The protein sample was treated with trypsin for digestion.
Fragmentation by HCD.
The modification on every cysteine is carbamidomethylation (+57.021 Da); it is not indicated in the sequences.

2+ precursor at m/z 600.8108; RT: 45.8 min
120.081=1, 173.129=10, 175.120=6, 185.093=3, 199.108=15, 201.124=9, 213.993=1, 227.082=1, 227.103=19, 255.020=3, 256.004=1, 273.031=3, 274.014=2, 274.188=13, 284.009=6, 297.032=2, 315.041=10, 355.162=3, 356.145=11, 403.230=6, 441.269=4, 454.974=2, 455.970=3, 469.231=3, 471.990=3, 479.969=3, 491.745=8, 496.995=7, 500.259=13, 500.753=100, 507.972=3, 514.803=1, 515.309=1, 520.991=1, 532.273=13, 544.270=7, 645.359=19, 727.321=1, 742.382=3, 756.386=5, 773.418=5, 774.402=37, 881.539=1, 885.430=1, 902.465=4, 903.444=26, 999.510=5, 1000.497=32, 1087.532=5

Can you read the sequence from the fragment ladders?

The precursor sits at m/z 600.8108 with charge 2+, so the neutral mass is 1199.607 Da.

y-ion ladder, read starting at the C-terminus, from H2O plus a proton (19.018):
y1 175.120: +156.102 = R
y2 274.188: +99.068 = V
y3 403.230: +129.042 = E
y4 532.273: +129.043 = E
y5 645.359: +113.086 = L/I
y6 774.402: +129.043 = tentatively E
y7 903.444: +129.042 = E
y8 1000.497: +97.053 = P
y9 1087.532: +87.035 = S
From: last y ion; to: whole peptide (MH+); difference: 113.08 = L/I

Putting the steps together: LSPE[129.043]LEEVR. This is not a full sequence. Read L as L or I.

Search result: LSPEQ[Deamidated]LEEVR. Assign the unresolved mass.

129.043 = Q[Deamidated] (calculated 129.043)
Total: 1199.603 Da calculated, 1199.607 Da from the precursor.

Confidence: 0.99
Annotated peaks: 173.129 [a2] | 175.120 [y1] | 185.093 [int(SP)] | 199.108 [int(PE-CO)] | 201.124 [b2] | 227.103 [int(PE)] | 274.188 [y2] | 356.145 [int(PEQ[Deamidated])] | 403.230 [y3] | 469.231 [int(PEQ[Deamidated]L)] | 491.745 [y8-H2O++] | 500.753 [y8++] | 532.273 [y4] | 544.270 [y9++] | 645.359 [y5] | 727.321 [int(PEQ[Deamidated]LEE)] | 756.386 [y6-H2O] | 774.402 [y6] | 885.430 [y7-H2O] | 903.444 [y7] | 1000.497 [y8] | 1087.532 [y9]